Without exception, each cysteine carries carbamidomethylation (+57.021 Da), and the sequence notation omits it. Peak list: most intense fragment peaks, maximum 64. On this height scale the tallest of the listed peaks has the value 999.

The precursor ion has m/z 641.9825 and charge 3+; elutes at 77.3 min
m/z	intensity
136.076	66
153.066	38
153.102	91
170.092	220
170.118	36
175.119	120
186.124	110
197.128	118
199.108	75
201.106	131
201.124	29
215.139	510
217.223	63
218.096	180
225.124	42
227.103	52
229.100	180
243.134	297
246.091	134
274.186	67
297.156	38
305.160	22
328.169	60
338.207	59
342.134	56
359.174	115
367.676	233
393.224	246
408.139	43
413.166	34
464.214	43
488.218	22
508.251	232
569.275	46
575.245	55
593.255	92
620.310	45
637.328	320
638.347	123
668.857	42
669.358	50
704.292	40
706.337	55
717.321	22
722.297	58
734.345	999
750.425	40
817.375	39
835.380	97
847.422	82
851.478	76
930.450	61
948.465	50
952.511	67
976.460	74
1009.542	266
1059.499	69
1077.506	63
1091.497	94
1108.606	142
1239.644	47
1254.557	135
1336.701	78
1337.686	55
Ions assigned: y1 +R 175.12, y3 +AF 393.22, y4 +D 508.25, y6 +PE 734.35, y6²⁺ 367.68, y7 +L 847.42, y9 +DE 1091.50, y10 +Y 1254.56, b2 +EI 243.13, b8 948.47, b9 +E 1077.51, y2-NH3 305.16, y6-NH3 717.32, b2-H2O 225.12, b3-H2O 338.21, b8-H2O 930.45, b9-H2O 1059.50, a2 215.14, int. GK 186.12, int. PE-CO 199.11, int. PE 227.10, int. YDE 408.14, int. PEDA 413.17, int. GKYD 464.21, imm(Y) 136.08
Ranking:
* EILEGKYDELPEDAFR - 99%
Mods: none
Calculated mass: 1922.9262 Da
Precursor mass error: -0.3 ppm
Matched intensity: 52%
Cleavages seen: 9 of 15
Source protein: ATP synthase subunit beta (atpD, P95789)
Taxon: Streptococcus mutans
Another precursor seems to contribute: NMIEVPMVGTTIPHEVR, charge 3, m/z 641.67; its peaks: b2 246.09, y2 274.19, b3 359.17, b4 488.22, y6 750.43, y9 1009.54, y10 1108.61, y11 1239.64, y12 1336.70

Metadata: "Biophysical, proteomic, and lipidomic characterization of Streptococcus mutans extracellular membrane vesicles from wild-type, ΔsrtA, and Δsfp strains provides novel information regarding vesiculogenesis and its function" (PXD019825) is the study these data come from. Sample: Streptococcus mutans serotype C. Enzymatic digestion was performed using trypsin. These spectra were measured on Q Exactive HF.